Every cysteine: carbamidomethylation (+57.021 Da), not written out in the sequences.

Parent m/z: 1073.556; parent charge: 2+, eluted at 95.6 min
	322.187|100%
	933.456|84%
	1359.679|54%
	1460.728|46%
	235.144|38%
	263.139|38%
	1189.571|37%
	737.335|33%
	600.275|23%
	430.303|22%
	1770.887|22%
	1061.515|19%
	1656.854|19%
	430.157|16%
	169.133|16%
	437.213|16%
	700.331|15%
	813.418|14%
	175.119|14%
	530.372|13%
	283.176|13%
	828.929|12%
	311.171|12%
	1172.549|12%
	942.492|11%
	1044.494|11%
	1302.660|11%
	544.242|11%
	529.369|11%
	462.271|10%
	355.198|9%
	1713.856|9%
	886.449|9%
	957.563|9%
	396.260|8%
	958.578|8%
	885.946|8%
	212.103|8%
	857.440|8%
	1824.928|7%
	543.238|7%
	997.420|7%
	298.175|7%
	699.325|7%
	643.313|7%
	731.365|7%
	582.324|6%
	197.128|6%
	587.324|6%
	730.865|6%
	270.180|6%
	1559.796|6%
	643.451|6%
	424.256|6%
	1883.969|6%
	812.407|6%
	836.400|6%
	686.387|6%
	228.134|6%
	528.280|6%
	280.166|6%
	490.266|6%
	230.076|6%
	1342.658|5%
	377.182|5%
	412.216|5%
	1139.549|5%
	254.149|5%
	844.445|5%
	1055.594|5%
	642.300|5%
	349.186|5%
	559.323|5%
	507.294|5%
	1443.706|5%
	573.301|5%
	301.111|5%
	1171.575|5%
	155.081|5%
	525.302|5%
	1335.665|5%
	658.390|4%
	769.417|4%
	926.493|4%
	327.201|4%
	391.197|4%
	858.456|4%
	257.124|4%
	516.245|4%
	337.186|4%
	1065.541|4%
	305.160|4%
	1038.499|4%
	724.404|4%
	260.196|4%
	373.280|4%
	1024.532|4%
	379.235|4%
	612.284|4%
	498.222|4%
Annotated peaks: 175.12 = y1 +R, 322.19 = y2 +F, 437.21 = y3 +D, 600.28 = y4 +Y, 737.34 = y5 +H, 836.40 = y6 +V, 933.46 = y7 +P, 1061.52 = y8 +Q, 1189.57 = y9 +Q, 1302.66 = y10 +I, 1359.68 = y11 +G, 1460.73 = y12 +T, 730.87 = y12(2+), 1559.80 = y13 +V, 1656.85 = y14 +P, 828.93 = y14(2+), 1713.86 = y15 +G, 857.44 = y15(2+), 1770.89 = y16 +G, 885.95 = y16(2+), 1883.97 = y17 +L, 942.49 = y17(2+), 263.14 = b2 +VY, 490.27 = b5 +LGG, 587.32 = b6 +P, 686.39 = b7 +V, 844.45 = b9 +TG, 1824.93 = b17, 305.16 = y2-NH3, 1044.49 = y8-NH3, 1171.58 = y9-H2O, 1172.55 = y9-NH3, 643.31 = y10-NH3(2+), 1342.66 = y11-NH3, 1443.71 = y12-NH3, 769.42 = b8-H2O, 235.14 = a2, 462.27 = a5, 559.32 = a6, 658.39 = a7, 155.08 = int. GP, 169.13 = int. PV-CO, 197.13 = int. PV, 212.10 = int. GGP, 228.13 = int. LGG, 254.15 = int. GPV, 257.12 = int. QQ, 280.17 = int. PVT-H2O, 298.18 = int. PVT, 311.17 = int. GGPV, 355.20 = int. GPVT, 391.20 = int. YLGG, 731.37 = y12(2+) iso1, 886.45 = y16(2+) iso1
First choice: VYLGGPVTGIQQPVHYDFR, high
Molecular formula: C100H148N26O27
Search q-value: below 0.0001
Measured neutral mass: 2145.097 Da

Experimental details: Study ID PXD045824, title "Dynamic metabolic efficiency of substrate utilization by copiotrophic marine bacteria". Species listed for the study: Alteromonas macleodii and Ruegeria pomeroyi DSS-3. Sample conditions: strain: DSS-3; material: cells; medium: glucose + acetate. Enzymatic digestion was performed using trypsin. The experiment used Orbitrap Fusion as its mass spectrometer.